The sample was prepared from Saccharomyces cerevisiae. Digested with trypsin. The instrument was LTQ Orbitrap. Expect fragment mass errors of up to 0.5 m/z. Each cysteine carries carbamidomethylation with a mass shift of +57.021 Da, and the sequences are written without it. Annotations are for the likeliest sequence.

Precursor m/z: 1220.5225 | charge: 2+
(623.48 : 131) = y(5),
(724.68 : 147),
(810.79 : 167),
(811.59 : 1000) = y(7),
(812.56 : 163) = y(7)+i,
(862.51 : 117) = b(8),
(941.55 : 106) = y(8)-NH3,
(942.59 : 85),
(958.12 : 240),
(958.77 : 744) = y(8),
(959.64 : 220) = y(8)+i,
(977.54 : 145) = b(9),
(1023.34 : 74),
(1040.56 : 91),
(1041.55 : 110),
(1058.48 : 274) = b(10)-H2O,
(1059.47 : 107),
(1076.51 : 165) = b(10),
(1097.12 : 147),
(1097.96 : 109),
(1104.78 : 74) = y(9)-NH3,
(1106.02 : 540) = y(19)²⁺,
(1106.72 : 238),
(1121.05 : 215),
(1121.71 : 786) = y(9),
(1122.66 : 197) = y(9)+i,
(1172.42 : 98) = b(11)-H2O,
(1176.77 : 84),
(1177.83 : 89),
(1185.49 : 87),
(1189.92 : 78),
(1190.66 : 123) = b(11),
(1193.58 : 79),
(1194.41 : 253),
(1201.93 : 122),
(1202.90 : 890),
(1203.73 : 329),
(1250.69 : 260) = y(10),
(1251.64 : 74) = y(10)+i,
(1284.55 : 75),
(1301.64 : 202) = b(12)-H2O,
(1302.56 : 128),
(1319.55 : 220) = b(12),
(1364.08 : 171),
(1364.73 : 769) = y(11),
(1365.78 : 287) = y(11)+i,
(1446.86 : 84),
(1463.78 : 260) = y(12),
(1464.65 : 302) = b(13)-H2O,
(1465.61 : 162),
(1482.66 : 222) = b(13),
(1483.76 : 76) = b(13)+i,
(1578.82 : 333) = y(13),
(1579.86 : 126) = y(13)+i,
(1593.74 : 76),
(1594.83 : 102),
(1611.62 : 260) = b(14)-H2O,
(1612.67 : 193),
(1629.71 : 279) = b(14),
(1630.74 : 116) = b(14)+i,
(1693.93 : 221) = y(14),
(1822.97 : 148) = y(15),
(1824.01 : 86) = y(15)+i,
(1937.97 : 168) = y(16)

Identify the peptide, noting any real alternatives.
1. TQTGDDEDDVNEYFSTNNLEK[Label:13C(6)], confident, 99%

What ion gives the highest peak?
At m/z 811.59 the ion is y(7), which denotes the last 7 residues (STNNLEK), charge 1+.